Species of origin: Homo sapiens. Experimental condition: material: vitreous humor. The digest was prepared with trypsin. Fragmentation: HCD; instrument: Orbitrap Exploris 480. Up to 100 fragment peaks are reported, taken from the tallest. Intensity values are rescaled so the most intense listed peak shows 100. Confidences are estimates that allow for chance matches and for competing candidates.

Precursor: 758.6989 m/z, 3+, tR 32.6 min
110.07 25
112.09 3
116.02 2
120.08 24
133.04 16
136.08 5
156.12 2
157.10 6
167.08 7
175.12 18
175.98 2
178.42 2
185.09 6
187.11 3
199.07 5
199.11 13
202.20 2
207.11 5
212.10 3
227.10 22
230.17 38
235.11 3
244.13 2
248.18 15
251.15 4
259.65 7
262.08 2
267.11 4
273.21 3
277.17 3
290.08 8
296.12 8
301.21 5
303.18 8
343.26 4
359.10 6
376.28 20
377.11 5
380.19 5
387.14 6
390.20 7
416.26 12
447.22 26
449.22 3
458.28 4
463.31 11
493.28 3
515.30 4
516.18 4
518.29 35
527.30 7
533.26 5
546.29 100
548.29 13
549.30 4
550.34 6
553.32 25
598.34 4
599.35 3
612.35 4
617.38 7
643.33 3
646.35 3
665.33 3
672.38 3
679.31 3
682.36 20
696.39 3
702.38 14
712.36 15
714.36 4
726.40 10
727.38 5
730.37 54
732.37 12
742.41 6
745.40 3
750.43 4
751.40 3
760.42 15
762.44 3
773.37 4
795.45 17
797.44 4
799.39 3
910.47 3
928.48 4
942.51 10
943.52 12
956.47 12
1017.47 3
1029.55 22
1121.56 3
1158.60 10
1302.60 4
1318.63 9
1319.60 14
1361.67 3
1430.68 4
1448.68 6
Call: [+229.1629]-C[+57.0215]GVPSPEC[+57.0215]ESFLEHLQR
Match probability: 0.99
Mods: a TMT 6/10/11-plex tag on the N-terminus, carbamidomethylation on C1 and carbamidomethylation on C8 | Backbone bonds with an ion: 14 of 16 | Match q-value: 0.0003 | Protein match: Retbindin (RTBDN, Q9BSG5) | Position in protein: 79-95 | Taxon: Homo sapiens
Matched peaks: 546.29 (b3), 730.37 (b5), 230.17 (intact tag), 518.29 (a3), 447.22 (b2), 553.32 (y4), 110.07 (imm. H), 120.08 (imm. F), 227.10 (internal PE), 1029.55 (y8), 682.36 (y5), 175.12 (y1), 795.45 (y6), 133.04 (imm. C(cam)), 712.36 (b5-18), 702.38 (a5), 199.11 (internal PE-28), 956.47 (b7), 416.26 (y3), 942.51 (y7), 1158.60 (y9), 1318.63 (y10), 303.18 (y2), 290.08 (internal EC[+57.0215]), 390.20 (b1), 167.08 (internal PS-18), 387.14 (internal PEC[+57.0215]), 157.10 (internal GV), 185.09 (internal PS), 377.11 (internal C[+57.0215]ES), 380.19 (internal LEH), 267.11 (internal EH), 516.18 (internal PEC[+57.0215]E), 251.15 (internal HL), 277.17 (y4^2), 665.33 (y5-17), 493.28 (internal LEHL), 112.09 (imm. R-17), 262.08 (internal EC[+57.0215]-28)